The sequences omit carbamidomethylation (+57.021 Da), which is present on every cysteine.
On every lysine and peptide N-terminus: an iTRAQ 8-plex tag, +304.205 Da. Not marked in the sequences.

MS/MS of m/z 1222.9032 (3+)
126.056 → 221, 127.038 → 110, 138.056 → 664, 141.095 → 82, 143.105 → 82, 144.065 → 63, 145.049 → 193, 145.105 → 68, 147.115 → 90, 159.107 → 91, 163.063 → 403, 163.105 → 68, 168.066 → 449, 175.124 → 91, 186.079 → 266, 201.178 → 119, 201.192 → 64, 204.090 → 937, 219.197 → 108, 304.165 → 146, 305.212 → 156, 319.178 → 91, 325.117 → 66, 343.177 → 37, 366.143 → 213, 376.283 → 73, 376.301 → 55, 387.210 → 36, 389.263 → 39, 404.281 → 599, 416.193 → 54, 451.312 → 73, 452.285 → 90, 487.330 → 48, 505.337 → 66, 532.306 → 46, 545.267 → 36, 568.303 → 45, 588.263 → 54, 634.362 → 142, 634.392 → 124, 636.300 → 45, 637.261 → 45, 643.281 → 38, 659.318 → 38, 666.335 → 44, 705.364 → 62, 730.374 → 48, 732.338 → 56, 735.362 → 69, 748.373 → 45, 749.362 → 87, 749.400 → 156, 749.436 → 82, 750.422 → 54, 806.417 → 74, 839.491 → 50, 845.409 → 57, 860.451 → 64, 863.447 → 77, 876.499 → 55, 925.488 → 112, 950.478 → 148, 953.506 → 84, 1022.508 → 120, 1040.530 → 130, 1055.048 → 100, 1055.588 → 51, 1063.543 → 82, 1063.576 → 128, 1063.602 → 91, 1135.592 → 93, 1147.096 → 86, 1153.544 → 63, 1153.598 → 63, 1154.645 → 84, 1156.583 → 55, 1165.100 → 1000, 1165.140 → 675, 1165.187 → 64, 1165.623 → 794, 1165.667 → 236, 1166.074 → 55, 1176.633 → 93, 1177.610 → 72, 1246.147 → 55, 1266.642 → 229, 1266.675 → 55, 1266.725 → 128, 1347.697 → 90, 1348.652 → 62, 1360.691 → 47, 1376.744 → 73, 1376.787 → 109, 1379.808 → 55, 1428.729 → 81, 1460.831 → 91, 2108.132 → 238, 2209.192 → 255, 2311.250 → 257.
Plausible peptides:
1. VTEDGFSLLLSQVNGSR plus an N-glycan near 1541 Da; its composition is open | probable
Neutral mass: 3665.688 Da
Peak assignments: 319.178 y3, 860.451 y8, 404.281 b1, 505.337 b2, 634.362 b3, 749.400 b4, 806.417 b5, 953.506 b6, 1040.530 b7, 1153.598 b8, 1266.675 b9, 416.193 y4-NH3, 1022.508 b7-H2O, 1135.592 b8-H2O, 376.283 a1, 925.488 a6, 138.056 HexNAc fragment oxonium, 144.065 HexNAc fragment oxonium, 168.066 HexNAc-2H2O oxonium, 186.079 HexNAc-H2O oxonium, 204.090 HexNAc oxonium, 366.143 HexHexNAc oxonium, 1063.576 Y0^2, 1165.100 Y1^2, 1266.642 Y2^2, 1347.697 Y3^2, 1428.729 Y4^2, 305.212 intact tag

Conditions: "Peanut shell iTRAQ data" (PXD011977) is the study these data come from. Biological source: Arachis hypogaea. Recorded for this sample: run type: fraction series; material: shell; extract: high-pH reversed-phase peptide fraction; itraq channels: mixed treatment conditions. The digest was prepared with trypsin. Note that the instrument was TripleTOF 5600.